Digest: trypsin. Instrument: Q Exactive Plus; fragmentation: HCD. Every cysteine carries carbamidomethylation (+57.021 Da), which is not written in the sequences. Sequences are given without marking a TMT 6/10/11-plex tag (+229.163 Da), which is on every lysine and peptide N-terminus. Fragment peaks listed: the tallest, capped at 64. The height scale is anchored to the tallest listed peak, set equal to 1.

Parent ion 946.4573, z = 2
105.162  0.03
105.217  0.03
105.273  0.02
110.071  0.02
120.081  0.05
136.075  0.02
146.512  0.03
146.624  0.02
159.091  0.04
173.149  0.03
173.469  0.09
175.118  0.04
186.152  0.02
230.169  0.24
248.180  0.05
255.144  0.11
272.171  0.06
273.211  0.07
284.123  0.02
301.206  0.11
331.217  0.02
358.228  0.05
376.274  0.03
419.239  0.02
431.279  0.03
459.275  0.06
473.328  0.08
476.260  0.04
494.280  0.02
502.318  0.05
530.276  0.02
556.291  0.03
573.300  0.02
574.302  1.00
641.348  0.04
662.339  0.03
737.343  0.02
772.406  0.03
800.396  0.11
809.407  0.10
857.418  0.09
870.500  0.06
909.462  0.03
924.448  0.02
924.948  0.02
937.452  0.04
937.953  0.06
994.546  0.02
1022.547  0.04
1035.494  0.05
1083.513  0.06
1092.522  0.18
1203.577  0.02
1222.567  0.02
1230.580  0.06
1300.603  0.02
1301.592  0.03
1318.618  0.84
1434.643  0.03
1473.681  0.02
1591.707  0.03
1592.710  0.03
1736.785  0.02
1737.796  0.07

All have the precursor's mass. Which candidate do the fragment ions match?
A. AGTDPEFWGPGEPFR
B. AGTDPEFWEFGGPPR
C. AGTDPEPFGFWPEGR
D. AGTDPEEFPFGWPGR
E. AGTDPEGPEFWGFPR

E (AGTDPEGPEFWGFPR).

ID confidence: confident
Identified fragments:
* 120.081 = imm F
* 159.091 = imm W
* 175.118 = y1
* 230.169 = intact tag
* 255.144 = y2-17
* 272.171 = y2
* 273.211 = a1
* 284.123 = internal-PEG
* 301.206 = b1
* 358.228 = b2
* 419.239 = y3
* 431.279 = a3
* 459.275 = b3
* 476.260 = y4
* 556.291 = b4-18
* 574.302 = b4
* 662.339 = y5
* 772.406 = a6
* 800.396 = b6
* 809.407 = y6
* 857.418 = b7
* 937.452 = precursor-18^2
* 937.953 = precursor-17^2
* 1035.494 = y8
* 1083.513 = b9
* 1092.522 = y9
* 1230.580 = b10
* 1300.603 = y11-18
* 1301.592 = y11-17
* 1318.618 = y11
* 1473.681 = b12
* 1591.707 = y14
* 1592.710 = y14 13C